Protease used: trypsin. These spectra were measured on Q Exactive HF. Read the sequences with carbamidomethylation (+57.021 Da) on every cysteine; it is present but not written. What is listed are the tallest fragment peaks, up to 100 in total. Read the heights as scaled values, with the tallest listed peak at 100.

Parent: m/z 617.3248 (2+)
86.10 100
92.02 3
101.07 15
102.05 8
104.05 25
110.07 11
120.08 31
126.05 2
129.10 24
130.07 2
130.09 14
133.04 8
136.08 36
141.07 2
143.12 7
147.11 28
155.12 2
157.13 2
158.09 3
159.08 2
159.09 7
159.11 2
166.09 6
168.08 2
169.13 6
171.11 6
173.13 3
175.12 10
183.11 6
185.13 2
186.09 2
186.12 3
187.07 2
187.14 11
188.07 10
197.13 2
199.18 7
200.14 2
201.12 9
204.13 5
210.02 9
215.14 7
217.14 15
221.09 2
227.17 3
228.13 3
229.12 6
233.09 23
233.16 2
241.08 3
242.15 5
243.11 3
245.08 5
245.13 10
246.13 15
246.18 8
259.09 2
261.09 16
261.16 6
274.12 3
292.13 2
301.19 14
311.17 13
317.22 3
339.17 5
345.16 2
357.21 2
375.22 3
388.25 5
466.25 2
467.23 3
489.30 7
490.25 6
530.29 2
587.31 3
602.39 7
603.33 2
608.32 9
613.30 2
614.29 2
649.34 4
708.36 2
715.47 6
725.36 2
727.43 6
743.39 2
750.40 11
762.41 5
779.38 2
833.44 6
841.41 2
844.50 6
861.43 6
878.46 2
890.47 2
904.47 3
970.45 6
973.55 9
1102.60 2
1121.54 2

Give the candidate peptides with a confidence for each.
MEEELLTAGLK
ID confidence: firm

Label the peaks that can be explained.
86.10: imm. L/I; 102.05: imm. E; 104.05: imm. M; 129.10: y1-H2O; 130.09: y1-NH3; 147.11: y1; 233.09: a2; 242.15: int. AGL; 261.09: b2; 317.22: y3; 388.25: y4; 489.30: y5; 602.39: y6; 608.32: prec-H2O 2+; 715.47: y7; 844.50: y8; 973.55: y9; 1102.60: y10

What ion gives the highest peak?
You are looking at imm. L/I at m/z 86.10, which corresponds to the immonium ion of leucine or isoleucine.

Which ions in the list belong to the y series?
y1, y3, y4, y5, y6, y7, y8, y9 and y10.

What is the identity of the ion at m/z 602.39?
The signal at m/z 602.39 is annotated y6: the last 6 residues (LTAGLK), charge 1+.